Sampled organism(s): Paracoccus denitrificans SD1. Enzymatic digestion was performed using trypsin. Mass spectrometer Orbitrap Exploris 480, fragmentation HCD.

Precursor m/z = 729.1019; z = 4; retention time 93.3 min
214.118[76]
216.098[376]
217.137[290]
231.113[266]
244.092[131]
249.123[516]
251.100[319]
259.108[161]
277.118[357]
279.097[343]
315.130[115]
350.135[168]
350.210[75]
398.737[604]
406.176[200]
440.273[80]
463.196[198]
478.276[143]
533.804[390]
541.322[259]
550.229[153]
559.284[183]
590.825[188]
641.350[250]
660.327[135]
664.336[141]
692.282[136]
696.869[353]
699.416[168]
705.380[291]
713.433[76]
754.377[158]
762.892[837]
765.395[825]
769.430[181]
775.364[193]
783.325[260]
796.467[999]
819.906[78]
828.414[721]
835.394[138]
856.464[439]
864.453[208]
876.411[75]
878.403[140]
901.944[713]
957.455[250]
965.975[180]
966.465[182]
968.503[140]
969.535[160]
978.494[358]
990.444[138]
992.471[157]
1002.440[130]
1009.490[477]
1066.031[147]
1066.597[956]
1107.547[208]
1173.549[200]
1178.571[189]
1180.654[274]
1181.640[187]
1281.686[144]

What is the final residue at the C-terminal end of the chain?
Arginine, R.

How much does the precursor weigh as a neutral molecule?
Multiplying (m/z − 1.00728) by 4 gives a neutral mass of 2912.378 Da.

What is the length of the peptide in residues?
Residue count: 25.

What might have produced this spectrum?
EFFGSSQLSQFMDQTNPLSEVTHKR
Confidence: 99%

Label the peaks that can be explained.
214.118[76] [unassigned]
216.098[376] [internal SQ]
217.137[290] [unassigned]
231.113[266] [unassigned]
244.092[131] [internal DQ]
249.123[516] [a2]
251.100[319] [unassigned]
259.108[161] [b2-H2O]
277.118[357] [b2]
279.097[343] [unassigned]
315.130[115] [unassigned]
350.135[168] [unassigned]
350.210[75] [unassigned]
398.737[604] [unassigned]
406.176[200] [b3-H2O]
440.273[80] [y3]
463.196[198] [b4-H2O]
478.276[143] [unassigned]
533.804[390] [y9++]
541.322[259] [y4]
550.229[153] [b5-H2O]
559.284[183] [unassigned]
590.825[188] [y10++]
641.350[250] [y11++]
660.327[135] [unassigned]
664.336[141] [unassigned]
692.282[136] [unassigned]
696.869[353] [y12-NH3++]
699.416[168] [unassigned]
705.380[291] [y12++]
713.433[76] [unassigned]
754.377[158] [y13-NH3++]
762.892[837] [y13++]
765.395[825] [unassigned]
769.430[181] [y6]
775.364[193] [unassigned]
783.325[260] [b7]
796.467[999] [unassigned]
819.906[78] [y14-NH3++]
828.414[721] [y14++]
835.394[138] [unassigned]
856.464[439] [y7]
864.453[208] [unassigned]
876.411[75] [unassigned]
878.403[140] [b8-H2O]
901.944[713] [y15++]
957.455[250] [y16-NH3++]
965.975[180] [y16++]
966.465[182] [unassigned]
968.503[140] [unassigned]
969.535[160] [y8]
978.494[358] [unassigned]
990.444[138] [unassigned]
992.471[157] [unassigned]
1002.440[130] [unassigned]
1009.490[477] [y17++]
1066.031[147] [y18++]
1066.597[956] [y9]
1107.547[208] [unassigned]
1173.549[200] [unassigned]
1178.571[189] [unassigned]
1180.654[274] [y10]
1181.640[187] [unassigned]
1281.686[144] [y11]
Another precursor seems to contribute: IGDVLMEPLLLNTDTPSAER (3+), giving y5 559.284, y6 660.327, y8 876.411, y9 990.444